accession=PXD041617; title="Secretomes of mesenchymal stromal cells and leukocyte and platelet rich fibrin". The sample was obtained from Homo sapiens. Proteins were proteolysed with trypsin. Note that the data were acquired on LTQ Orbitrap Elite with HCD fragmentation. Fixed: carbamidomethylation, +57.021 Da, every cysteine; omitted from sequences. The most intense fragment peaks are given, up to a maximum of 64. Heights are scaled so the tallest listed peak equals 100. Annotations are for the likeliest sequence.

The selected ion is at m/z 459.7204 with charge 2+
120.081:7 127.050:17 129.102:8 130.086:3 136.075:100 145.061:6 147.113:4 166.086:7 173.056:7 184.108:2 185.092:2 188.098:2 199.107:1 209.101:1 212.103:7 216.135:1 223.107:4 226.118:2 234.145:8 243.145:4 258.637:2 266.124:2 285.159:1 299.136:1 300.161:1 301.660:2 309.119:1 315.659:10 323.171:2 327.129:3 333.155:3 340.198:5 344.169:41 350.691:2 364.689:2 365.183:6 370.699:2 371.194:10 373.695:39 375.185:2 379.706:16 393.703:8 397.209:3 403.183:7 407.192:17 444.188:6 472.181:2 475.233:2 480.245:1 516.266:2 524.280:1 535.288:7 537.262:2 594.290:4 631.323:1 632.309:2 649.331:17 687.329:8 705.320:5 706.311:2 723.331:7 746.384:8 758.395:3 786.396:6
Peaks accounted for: immonium F = 120.081, a2 = 145.061, y1 = 166.086, b2 = 173.056, y2 = 223.107, DPN internal = 327.129, PNK internal = 340.198, y7-H2O++ = 364.689, y7-NH3++ = 365.183, y7++ = 373.695, y4 = 407.192, PNKPS internal = 524.280, y5 = 535.288, y6-H2O = 631.323, y6-NH3 = 632.309, y6 = 649.331, y7 = 746.384
Likeliest peptide: GDPNKPSGF, very high
Elemental formula: C40H59N11O14
Cleavages seen: 6 of 8
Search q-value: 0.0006
Protein match: PDZ and LIM domain protein 1 (PDLIM1, O00151)
Protein positions: 229-237
Protein's organism: Homo sapiens
Precursor neutral mass: 917.426 Da
Residues whose order the peaks leave open: G1-D2, P6-S7